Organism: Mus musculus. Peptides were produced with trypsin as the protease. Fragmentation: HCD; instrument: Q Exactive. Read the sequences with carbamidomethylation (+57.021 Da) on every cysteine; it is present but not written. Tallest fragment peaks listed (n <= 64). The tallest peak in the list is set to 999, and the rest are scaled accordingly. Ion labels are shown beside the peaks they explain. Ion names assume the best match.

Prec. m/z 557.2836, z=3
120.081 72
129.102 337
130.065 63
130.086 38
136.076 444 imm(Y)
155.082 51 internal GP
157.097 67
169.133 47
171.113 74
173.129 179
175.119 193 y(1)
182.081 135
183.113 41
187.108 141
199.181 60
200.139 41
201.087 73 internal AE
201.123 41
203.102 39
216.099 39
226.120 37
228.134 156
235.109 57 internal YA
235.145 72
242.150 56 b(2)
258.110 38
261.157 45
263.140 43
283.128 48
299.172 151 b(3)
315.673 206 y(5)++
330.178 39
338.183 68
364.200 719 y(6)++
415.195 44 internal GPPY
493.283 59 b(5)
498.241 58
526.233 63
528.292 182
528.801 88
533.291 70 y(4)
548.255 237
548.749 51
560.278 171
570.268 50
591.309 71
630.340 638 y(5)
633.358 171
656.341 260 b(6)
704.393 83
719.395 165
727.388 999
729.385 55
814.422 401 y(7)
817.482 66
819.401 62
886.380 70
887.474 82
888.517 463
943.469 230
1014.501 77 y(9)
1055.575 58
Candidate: LQGPPYAESPPCVVR
Reliability: 99%
Modified residues: only the fixed ones; Formula: C74H116N20O22S; Theoretical neutral mass: 1668.8294 Da; Mass error: -0.2 ppm; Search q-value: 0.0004; Measured neutral mass: 1668.829 Da; Order taken from the database: L1-Q2, A7-E8, C12-V14